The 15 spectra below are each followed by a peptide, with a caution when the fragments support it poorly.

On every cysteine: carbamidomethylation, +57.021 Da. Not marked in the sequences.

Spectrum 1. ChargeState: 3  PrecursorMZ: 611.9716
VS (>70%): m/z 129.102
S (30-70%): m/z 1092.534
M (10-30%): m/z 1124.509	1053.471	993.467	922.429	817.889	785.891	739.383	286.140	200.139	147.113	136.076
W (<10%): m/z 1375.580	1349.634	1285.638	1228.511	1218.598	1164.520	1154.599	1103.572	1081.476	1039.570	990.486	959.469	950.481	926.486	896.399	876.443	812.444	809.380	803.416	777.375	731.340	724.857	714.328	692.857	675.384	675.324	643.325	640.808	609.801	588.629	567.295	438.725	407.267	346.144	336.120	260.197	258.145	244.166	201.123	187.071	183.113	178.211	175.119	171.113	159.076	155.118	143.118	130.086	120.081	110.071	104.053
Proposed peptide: AKGEVMDLNHGQM(+15.99)FLK (prob. 99%)
Order taken from the database: A1-K2, G3-E4, G11-Q12
Peak labels: 147.11 (y1); 260.20 (y2); 407.27 (y3); 739.38 (y6); 876.44 (y7); 438.73 (y7²⁺); 990.49 (y8); 1103.57 (y9); 1218.60 (y10); 609.80 (y10²⁺); 1349.63 (y11); 675.32 (y11²⁺); 724.86 (y12²⁺); 817.89 (y14²⁺); 200.14 (b2); 731.34 (b7); 640.81 (b12²⁺); 714.33 (b13²⁺); 129.10 (y1-H2O); 130.09 (y1-NH3); 675.38 (y6-CH4SO); 812.44 (y7-CH4SO); 926.49 (y8-CH4SO); 1039.57 (y9-CH4SO); 1154.60 (y10-CH4SO); 1285.64 (y11-CH4SO); 643.33 (y11-CH4SO²⁺); 692.86 (y12-CH4SO²⁺); 785.89 (y14-CH4SO²⁺); 809.38 (y14-NH3²⁺); 183.11 (b2-NH3); 120.08 (b3-H2O²⁺); 286.14 (int. GEV); 346.14 (int. VMD); 104.05 (imm. M); 110.07 (imm. H)

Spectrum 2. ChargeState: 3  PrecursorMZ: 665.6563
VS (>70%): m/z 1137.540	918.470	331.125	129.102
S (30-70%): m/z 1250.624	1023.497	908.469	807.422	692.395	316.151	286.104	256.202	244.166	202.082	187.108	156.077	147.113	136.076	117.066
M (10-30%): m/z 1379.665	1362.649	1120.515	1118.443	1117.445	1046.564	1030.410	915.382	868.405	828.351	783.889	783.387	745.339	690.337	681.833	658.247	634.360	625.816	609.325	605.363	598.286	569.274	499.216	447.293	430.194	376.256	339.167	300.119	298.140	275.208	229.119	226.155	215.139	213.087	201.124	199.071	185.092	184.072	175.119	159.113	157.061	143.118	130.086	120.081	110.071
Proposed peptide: no peptide assigned

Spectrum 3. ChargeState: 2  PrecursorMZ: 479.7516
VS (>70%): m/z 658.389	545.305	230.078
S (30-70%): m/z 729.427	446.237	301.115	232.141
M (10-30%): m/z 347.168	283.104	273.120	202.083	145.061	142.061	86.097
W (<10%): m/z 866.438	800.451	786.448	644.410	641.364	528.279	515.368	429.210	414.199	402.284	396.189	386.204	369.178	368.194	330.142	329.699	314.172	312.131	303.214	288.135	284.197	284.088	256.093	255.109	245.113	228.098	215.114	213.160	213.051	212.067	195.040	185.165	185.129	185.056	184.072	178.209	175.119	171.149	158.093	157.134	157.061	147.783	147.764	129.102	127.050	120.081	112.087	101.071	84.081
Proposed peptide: none found

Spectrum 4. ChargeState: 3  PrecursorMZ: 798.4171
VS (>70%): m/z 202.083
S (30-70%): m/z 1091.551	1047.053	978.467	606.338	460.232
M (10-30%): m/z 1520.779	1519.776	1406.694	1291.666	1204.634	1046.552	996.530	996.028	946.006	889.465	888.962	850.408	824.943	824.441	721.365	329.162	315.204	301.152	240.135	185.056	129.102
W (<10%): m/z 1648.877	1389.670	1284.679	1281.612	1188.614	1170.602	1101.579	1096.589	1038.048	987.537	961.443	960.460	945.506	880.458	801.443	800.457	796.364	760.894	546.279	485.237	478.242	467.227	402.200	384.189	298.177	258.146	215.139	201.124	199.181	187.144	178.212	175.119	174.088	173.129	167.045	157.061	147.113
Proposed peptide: SNVTTIEKLDSILQEDKW(+15.99)TR isolated at M+1 (prob. 99%)
Order taken from the database: S1-N2, W18-T19
Peak labels: 175.12 (y1); 478.24 (y3); 606.34 (y4); 721.37 (y5); 850.41 (y6); 978.47 (y7); 1091.55 (y8); 546.28 (y8²⁺); 1204.63 (y9); 1291.67 (y10); 1406.69 (y11); 1519.78 (y12); 824.44 (y13²⁺); 888.96 (y14²⁺); 945.51 (y15²⁺); 996.03 (y16²⁺); 1046.55 (y17²⁺); 202.08 (b2); 301.15 (b3); 402.20 (b4); 1101.58 (b10); 1188.61 (b11); 460.23 (y3-H2O); 960.46 (y7-H2O); 961.44 (y7-NH3); 1389.67 (y11-NH3); 1038.05 (y17-NH3²⁺); 185.06 (b2-NH3); 384.19 (b4-H2O); 485.24 (b5-H2O); 1170.60 (b11-H2O); 1284.68 (b12-NH3); 174.09 (a2); 173.13 (int. VT-CO); 187.14 (int. TI-CO); 201.12 (int. VT); 215.14 (int. TI); 240.14 (int. EK-H2O); 258.15 (int. EK); 824.94 (y13²⁺ 13C); 889.47 (y14²⁺ 13C); 946.01 (y15²⁺ 13C); 996.53 (y16²⁺ 13C); 1047.05 (y17²⁺ 13C); 1520.78 (y12 13C)

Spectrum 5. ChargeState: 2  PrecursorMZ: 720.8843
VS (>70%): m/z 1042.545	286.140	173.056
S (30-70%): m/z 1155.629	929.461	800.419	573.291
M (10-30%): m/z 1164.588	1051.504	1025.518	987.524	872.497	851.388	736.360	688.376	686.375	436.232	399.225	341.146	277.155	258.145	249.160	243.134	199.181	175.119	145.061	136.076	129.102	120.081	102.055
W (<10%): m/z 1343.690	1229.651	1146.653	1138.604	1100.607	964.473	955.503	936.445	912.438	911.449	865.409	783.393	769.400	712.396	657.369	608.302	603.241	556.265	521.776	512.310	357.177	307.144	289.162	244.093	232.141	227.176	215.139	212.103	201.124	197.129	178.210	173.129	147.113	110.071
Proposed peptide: (+42.01)-EIILENLHFNR isolated at M+1 (prob. 99%)
Order taken from the database: E1-I2
Peak labels: 175.12 (y1); 289.16 (y2); 436.23 (y3); 573.29 (y4); 686.38 (y5); 800.42 (y6); 929.46 (y7); 1042.55 (y8); 521.78 (y8²⁺); 1155.63 (y9); 556.27 (y4-NH3); 783.39 (y6-NH3); 911.45 (y7-H2O); 912.44 (y7-NH3); 1025.52 (y8-NH3); 1138.60 (y9-NH3); 987.52 (b8-NH3); 199.18 (int. II-CO); 215.14 (int. LE-CO); 227.18 (int. II); 243.13 (int. LE); 244.09 (int. EN); 357.18 (int. LEN); 102.06 (imm. E); 110.07 (imm. H); 120.08 (imm. F)

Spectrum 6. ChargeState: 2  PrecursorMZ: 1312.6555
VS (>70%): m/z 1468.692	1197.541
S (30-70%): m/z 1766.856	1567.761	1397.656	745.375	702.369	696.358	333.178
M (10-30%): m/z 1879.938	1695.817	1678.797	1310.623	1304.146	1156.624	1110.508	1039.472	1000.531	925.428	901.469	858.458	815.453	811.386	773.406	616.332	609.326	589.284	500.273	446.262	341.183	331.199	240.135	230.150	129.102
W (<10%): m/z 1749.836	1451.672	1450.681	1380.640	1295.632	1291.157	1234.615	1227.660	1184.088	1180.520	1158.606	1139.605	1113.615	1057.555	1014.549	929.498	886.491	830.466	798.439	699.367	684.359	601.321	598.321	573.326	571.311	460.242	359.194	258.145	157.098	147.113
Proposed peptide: (+42.01)-ITTKEEIAQVASISANNDSYIGEK isolated at M+1 (prob. 95%)
Order taken from the database: T3-E6, G22-E23
Peak labels: 147.11 (y1); 333.18 (y3); 446.26 (y4); 609.33 (y5); 696.36 (y6); 811.39 (y7); 925.43 (y8); 1039.47 (y9); 1110.51 (y10); 1197.54 (y11); 1310.62 (y12); 1397.66 (y13); 1468.69 (y14); 1567.76 (y15); 1695.82 (y16); 1766.86 (y17); 1879.94 (y18); 1184.09 (y22²⁺); 1234.62 (y23²⁺); 129.10 (y1-H2O); 258.15 (y2-H2O); 1180.52 (y11-NH3); 1380.64 (y13-NH3); 1450.68 (y14-H2O); 1451.67 (y14-NH3); 1678.80 (y16-NH3); 1749.84 (y17-NH3); 230.15 (int. TK); 331.20 (int. TTK); 341.18 (int. TKE-H2O); 359.19 (int. TKE); 460.24 (int. TTKE); 500.27 (int. KEEI)

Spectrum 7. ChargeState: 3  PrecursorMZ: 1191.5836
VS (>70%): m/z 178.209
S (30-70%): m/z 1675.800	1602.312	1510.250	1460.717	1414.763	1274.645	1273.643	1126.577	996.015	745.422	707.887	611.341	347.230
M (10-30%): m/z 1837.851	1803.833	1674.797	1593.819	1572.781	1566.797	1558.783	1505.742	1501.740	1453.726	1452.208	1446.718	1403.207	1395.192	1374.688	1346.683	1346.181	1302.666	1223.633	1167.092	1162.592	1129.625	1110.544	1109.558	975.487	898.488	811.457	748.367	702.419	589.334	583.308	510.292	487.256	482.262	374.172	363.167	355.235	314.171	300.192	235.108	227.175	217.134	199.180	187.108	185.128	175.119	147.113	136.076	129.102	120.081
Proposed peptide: no peptide assigned

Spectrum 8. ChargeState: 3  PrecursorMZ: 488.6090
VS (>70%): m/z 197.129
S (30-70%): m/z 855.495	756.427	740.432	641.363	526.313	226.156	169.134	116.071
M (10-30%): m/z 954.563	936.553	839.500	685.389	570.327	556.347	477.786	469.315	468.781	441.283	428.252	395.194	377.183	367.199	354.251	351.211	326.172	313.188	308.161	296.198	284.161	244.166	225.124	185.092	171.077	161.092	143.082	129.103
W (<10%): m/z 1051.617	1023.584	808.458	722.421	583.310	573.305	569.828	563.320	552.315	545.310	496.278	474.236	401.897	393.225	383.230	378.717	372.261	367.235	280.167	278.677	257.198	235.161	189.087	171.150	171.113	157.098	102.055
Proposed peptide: (-18.01)-ELTSPVVAESPKKP (prob. 99%)
Order taken from the database: E1-L2
Peak labels: 116.07 (y1); 244.17 (y2); 372.26 (y3); 469.32 (y4); 235.16 (y4²⁺); 556.35 (y5); 278.68 (y5²⁺); 685.39 (y6); 756.43 (y7); 378.72 (y7²⁺); 855.50 (y8); 428.25 (y8²⁺); 954.56 (y9); 477.79 (y9²⁺); 1051.62 (y10); 526.31 (y10²⁺); 569.83 (y11²⁺); 225.12 (b2); 326.17 (b3); 226.16 (y2-H2O); 354.25 (y3-H2O); 936.55 (y9-H2O); 468.78 (y9-H2O²⁺); 308.16 (b3-H2O); 395.19 (b4-H2O); 197.13 (a2); 157.10 (int. SP-CO); 161.09 (int. TS-CO); 171.08 (int. TS-H2O); 171.11 (int. VA); 185.09 (int. SP); 189.09 (int. TS); 257.20 (int. KK); 284.16 (int. SPV); 296.20 (int. PVV); 313.19 (int. SPK); 367.24 (int. PVVA); 383.23 (int. SPVV); 441.28 (int. SPKK); 496.28 (int. PVVAE); 583.31 (int. PVVAES); 102.06 (imm. E)

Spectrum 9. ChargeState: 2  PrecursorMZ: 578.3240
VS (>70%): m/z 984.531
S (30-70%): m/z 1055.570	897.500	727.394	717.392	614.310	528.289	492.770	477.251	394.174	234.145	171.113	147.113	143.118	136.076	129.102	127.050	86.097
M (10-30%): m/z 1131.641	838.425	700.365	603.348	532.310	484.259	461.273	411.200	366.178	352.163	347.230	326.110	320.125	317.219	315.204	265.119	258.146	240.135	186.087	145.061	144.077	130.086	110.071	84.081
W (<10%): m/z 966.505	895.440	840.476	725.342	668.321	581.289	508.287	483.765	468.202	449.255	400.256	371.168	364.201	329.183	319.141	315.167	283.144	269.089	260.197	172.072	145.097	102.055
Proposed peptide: VASGLLHCGIK isolated at M+1 (prob. 99%)
Order taken from the database: none
Peak labels: 147.11 (y1); 260.20 (y2); 317.22 (y3); 477.25 (y4); 614.31 (y5); 727.39 (y6); 364.20 (y6²⁺); 840.48 (y7); 897.50 (y8); 449.26 (y8²⁺); 984.53 (y9); 492.77 (y9²⁺); 1055.57 (y10); 528.29 (y10²⁺); 171.11 (b2); 258.15 (b3); 315.17 (b4); 838.43 (b8); 895.44 (b9); 129.10 (y1-H2O); 130.09 (y1-NH3); 483.77 (y9-H2O²⁺); 484.26 (y9-NH3²⁺); 240.14 (b3-H2O); 143.12 (a2); 127.05 (int. SG-H2O); 145.06 (int. SG); 329.18 (int. ASGL); 468.20 (int. LHCG); 84.08 (imm. K-NH3); 86.10 (imm. L/I); 110.07 (imm. H)

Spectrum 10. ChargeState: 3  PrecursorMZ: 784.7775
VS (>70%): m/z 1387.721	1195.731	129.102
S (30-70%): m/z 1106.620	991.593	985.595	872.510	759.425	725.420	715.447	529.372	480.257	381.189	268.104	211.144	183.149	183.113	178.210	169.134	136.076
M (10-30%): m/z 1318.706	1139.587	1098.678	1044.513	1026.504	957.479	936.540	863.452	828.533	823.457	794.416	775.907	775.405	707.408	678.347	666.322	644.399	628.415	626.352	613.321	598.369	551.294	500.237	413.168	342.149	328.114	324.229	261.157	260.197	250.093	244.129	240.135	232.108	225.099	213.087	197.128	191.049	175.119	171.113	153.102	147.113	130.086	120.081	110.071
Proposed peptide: (+42.01)-SHLVADKYSIPLIIDDGVLIK isolated at M+1 (prob. 98%)
Order taken from the database: S1-V4, A5-I10, G17-L19
Peak labels: 147.11 (y1); 260.20 (y2); 529.37 (y5); 644.40 (y6); 759.43 (y7); 872.51 (y8); 985.60 (y9); 1098.68 (y10); 1195.73 (y11); 598.37 (y11²⁺); 240.14 (b4²⁺); 129.10 (y1-H2O); 130.09 (y1-NH3); 775.41 (b7-H2O); 324.23 (int. IPL); 110.07 (imm. H); 136.08 (imm. Y)

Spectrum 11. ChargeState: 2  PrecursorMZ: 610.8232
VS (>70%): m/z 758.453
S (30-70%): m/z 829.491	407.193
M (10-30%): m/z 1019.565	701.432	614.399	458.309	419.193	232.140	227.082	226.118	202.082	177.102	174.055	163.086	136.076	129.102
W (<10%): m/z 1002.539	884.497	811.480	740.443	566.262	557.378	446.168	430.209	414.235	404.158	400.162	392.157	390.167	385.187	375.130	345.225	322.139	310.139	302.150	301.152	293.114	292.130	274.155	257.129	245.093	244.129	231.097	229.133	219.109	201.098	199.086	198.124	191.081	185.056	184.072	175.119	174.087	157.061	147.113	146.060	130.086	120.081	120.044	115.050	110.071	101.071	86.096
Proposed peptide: not identified

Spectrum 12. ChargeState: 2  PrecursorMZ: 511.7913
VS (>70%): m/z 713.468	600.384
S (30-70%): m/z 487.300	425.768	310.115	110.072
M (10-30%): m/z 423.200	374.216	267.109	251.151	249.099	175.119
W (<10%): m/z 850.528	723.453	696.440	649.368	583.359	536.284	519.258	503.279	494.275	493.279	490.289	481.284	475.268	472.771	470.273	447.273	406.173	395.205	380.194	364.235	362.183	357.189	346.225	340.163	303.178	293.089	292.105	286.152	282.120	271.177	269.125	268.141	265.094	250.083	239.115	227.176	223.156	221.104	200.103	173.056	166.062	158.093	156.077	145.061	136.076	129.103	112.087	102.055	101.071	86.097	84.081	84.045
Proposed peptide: (+42.01)-EHLLLAQR isolated at M+1 (prob. 90%)
Order taken from the database: none
Peak labels: 175.12 (y1); 303.18 (y2); 374.22 (y3); 487.30 (y4); 600.38 (y5); 713.47 (y6); 850.53 (y7); 425.77 (y7²⁺); 158.09 (y1-NH3); 286.15 (y2-NH3); 357.19 (y3-NH3); 470.27 (y4-NH3); 583.36 (y5-NH3); 696.44 (y6-NH3); 200.10 (int. AQ); 223.16 (int. HL-CO); 227.18 (int. LL); 251.15 (int. HL); 364.24 (int. HLL); 84.05 (imm. E-H2O); 86.10 (imm. L/I); 101.07 (imm. Q); 102.06 (imm. E); 110.07 (imm. H); 112.09 (imm. R-NH3)

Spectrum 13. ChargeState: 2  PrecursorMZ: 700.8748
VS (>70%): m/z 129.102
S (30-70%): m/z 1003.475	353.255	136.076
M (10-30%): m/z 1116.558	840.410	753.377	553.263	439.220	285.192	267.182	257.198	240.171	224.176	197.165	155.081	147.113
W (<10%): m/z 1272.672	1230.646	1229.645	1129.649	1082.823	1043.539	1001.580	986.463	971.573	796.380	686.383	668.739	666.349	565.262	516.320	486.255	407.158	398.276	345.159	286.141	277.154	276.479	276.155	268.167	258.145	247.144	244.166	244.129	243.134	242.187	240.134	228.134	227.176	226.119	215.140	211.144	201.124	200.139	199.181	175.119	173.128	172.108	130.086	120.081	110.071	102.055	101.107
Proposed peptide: not identified

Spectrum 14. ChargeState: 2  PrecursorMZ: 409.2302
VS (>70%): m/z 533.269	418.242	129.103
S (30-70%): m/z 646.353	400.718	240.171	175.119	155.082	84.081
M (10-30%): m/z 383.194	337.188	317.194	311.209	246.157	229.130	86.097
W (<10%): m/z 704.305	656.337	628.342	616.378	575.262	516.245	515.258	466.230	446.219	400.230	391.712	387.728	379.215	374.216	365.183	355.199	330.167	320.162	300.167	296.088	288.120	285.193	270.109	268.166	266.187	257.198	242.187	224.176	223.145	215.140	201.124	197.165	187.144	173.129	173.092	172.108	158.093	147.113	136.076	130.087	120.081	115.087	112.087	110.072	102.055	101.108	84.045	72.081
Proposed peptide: no confident match

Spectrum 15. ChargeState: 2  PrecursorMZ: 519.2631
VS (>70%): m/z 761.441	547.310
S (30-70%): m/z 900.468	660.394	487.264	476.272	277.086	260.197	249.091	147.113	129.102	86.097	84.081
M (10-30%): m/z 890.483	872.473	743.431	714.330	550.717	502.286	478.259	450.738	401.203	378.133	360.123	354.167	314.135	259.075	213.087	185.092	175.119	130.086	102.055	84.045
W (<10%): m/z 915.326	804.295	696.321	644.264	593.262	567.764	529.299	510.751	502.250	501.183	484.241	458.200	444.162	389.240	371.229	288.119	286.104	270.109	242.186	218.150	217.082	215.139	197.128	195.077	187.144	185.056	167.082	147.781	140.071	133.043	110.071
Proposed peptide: M(+15.99)ETIASELK (prob. 99%)
Order taken from the database: none
Peak labels: 147.11 (y1); 260.20 (y2); 389.24 (y3); 476.27 (y4); 547.31 (y5); 660.39 (y6); 761.44 (y7); 890.48 (y8); 277.09 (b2); 378.13 (b3); 129.10 (y1-H2O); 130.09 (y1-NH3); 242.19 (y2-H2O); 371.23 (y3-H2O); 529.30 (y5-H2O); 743.43 (y7-H2O); 872.47 (y8-H2O); 213.09 (b2-CH4SO); 259.08 (b2-H2O); 314.14 (b3-CH4SO); 360.12 (b3-H2O); 714.33 (b7-CH4SO); 249.09 (a2); 487.26 (parent-CH4SO²⁺); 510.75 (parent-NH3²⁺); 187.14 (int. TI-CO); 197.13 (int. TI-H2O); 215.14 (int. TI); 217.08 (int. SE); 270.11 (int. ASE-H2O); 288.12 (int. ASE); 401.20 (int. IASE); 84.05 (imm. E-H2O); 84.08 (imm. K-NH3); 86.10 (imm. L/I); 102.06 (imm. E)

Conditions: Sample source (organism): Borreliella burgdorferi. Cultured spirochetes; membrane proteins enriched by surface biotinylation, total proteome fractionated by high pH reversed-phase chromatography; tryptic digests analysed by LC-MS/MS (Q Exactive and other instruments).